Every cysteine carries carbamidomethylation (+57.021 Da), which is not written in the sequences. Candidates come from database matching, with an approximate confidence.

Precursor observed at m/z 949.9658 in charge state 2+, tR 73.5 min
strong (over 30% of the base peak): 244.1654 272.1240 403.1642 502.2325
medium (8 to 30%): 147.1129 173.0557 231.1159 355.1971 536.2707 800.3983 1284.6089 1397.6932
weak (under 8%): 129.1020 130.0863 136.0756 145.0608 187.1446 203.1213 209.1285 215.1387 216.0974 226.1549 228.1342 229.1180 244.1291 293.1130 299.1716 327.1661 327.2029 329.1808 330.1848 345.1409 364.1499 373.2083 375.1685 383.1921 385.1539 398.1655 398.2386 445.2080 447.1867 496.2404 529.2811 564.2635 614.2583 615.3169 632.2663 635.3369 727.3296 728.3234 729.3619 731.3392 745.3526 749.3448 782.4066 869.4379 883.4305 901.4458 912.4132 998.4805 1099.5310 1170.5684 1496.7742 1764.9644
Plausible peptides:
* (+43.01)-EVMVLNATESFVYEPK (confident, 99%)
Precursor mass error: +2.0 ppm; Intensity explained: 90%; Residues whose order the peaks leave open: none
Fragment matches: 147.1129: y1, 244.1654: y2, 373.2083: y3, 536.2707: y4, 635.3369: y5, 782.4066: y6, 869.4379: y7, 998.4805: y8, 1099.5310: y9, 1170.5684: y10, 1284.6089: y11, 1397.6932: y12, 1496.7742: y13, 173.0557: b1, 272.1240: b2, 403.1642: b3, 502.2325: b4, 615.3169: b5, 729.3619: b6, 800.3983: b7, 901.4458: b8, 129.1020: y1-H2O, 130.0863: y1-NH3, 226.1549: y2-H2O, 355.1971: y3-H2O, 385.1539: b3-H2O, 883.4305: b8-H2O, 145.0608: a1, 244.1291: a2, 375.1685: a3, 203.1213: internal VM-CO, 228.1342: internal LN, 231.1159: internal VM, 293.1130: internal YE, 299.1716: internal LNA, 327.2029: internal VLN, 330.1848: internal VMV, 364.1499: internal ESF, 398.2386: internal VLNA, 136.0756: immonium Y

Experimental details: Species sampled: Homo sapiens. Protease: trypsin. The method of fragmentation was HCD.